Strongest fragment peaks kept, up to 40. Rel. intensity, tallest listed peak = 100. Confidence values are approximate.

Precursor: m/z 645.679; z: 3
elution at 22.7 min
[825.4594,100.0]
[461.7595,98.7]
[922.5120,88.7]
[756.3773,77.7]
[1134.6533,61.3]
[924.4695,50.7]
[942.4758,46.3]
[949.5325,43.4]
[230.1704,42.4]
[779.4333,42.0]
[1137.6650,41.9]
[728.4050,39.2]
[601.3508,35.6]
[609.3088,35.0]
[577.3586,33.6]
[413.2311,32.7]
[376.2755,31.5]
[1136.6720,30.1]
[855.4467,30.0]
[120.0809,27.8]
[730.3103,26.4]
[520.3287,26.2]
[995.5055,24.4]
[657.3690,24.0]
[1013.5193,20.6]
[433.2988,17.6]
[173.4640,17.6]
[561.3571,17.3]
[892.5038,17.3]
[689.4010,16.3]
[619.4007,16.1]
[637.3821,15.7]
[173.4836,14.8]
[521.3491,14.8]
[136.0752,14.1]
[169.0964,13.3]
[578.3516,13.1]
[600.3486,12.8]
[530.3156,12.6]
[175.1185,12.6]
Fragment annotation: 120.0809 is immonium F; 136.0752 is immonium Y; 169.0964 is AP internal; 175.1185 is y1+; 230.1704 is whole tag; 413.2311 is y9++; 461.7595 is y10++; 600.3486 is y6+; 609.3088 is b3+; 657.3690 is y7+; 728.4050 is y8+; 756.3773 is b4+; 825.4594 is y9+; 855.4467 is b5+; 922.5120 is y10+; 924.4695 is b6-H2O+; 942.4758 is b6+; 995.5055 is b7-H2O+; 1013.5193 is b7+
Best hit: [TMT6plex]-EYSFVSAPPAGPAGTVR
Estimated confidence: confident, 99%
Other possibilities: -
PTMs: a TMT 6/10/11-plex tag on the N-terminus; Theoretical neutral mass: 1934.0101 Da; Backbone bonds with an ion: 10 of 16; Source protein: Purple acid phosphatase (CHLRE_11g468500v5, A0A2K3D861); Residues: 338-354; Species: Chlamydomonas reinhardtii; Measured neutral mass: 1934.015 Da; Order not fixed by the main ion series: E1-S3, P12-V16

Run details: Organism of origin: Chlamydomonas reinhardtii. Experimental condition: material: extracellular vesicles from culture medium. Proteolytic enzyme: trypsin. MS2 spectra: HCD, acquired on Orbitrap Fusion.